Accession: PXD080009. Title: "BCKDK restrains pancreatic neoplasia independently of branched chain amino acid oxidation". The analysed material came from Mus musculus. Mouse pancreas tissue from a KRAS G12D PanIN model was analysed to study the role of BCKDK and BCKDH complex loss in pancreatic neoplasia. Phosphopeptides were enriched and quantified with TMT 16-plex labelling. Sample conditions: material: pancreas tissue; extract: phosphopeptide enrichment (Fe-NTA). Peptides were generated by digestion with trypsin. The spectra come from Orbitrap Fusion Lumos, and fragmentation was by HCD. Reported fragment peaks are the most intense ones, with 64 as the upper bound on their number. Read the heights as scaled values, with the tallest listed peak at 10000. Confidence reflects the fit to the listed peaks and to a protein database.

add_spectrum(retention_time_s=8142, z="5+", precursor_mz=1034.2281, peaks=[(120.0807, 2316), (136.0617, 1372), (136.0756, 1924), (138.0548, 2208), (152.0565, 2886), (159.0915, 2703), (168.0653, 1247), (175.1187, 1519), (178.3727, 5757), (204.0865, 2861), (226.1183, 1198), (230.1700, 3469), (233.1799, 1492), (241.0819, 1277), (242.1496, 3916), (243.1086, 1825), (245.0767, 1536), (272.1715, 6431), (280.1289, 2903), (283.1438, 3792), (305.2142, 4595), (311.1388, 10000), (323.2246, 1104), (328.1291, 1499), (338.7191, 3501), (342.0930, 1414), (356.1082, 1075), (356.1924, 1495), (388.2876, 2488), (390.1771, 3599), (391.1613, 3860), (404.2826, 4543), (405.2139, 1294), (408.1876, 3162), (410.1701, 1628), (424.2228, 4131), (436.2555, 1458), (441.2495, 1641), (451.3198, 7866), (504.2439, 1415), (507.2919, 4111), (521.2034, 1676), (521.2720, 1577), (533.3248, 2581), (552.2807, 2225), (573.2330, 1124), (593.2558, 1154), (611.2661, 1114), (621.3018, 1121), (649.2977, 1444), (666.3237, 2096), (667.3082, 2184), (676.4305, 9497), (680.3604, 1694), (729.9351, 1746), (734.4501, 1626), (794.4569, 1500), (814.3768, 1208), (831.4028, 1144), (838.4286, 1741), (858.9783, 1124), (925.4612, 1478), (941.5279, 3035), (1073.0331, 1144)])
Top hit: [+304.2071]-MAPPPK[+304.2071]EVEEDS[+79.9663]EDEEMS[+79.9663]EDEDDS[+79.9663]S[+79.9663]GEEEVVIPQK[+304.2071]
Confidence: weak, 50%
Peaks accounted for:
ion	m/z
cleaved tag	305.2142
y_3²⁺	338.7191
b_1	436.2555
y_1	451.3198
b_2	507.2919
y_3	676.4305
b_8²⁺	729.9351
b_9²⁺	794.4569
b_10²⁺	858.9783
b_14-H3PO4²⁺	1073.0331